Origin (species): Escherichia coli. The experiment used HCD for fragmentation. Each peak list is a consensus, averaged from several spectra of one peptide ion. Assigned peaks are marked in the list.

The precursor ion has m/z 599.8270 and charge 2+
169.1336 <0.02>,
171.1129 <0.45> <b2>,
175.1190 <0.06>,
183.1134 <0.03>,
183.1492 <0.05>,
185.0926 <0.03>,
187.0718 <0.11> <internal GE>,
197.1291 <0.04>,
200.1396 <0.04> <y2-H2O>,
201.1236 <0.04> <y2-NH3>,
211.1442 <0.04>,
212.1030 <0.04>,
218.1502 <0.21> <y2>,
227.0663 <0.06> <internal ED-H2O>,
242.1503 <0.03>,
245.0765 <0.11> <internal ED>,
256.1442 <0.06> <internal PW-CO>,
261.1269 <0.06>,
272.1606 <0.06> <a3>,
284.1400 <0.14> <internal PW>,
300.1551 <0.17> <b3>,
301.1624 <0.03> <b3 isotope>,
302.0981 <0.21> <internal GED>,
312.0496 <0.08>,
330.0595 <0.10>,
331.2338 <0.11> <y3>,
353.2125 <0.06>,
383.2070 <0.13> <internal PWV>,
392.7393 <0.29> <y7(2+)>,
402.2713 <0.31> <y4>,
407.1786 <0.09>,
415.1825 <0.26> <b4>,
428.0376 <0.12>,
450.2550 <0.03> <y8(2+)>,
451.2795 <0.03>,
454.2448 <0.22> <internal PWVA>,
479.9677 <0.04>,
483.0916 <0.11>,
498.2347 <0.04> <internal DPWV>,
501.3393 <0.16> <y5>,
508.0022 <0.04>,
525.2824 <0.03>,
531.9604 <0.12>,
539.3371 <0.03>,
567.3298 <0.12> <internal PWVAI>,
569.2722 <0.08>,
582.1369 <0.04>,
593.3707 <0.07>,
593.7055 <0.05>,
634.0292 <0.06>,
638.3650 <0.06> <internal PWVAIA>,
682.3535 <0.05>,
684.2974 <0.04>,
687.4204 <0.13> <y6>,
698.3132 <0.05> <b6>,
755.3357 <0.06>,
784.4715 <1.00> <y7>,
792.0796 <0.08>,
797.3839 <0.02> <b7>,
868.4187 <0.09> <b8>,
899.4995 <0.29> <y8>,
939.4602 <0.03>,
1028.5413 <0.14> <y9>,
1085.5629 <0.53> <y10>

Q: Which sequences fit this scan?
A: {"LGEDPWVAIAK": "high"}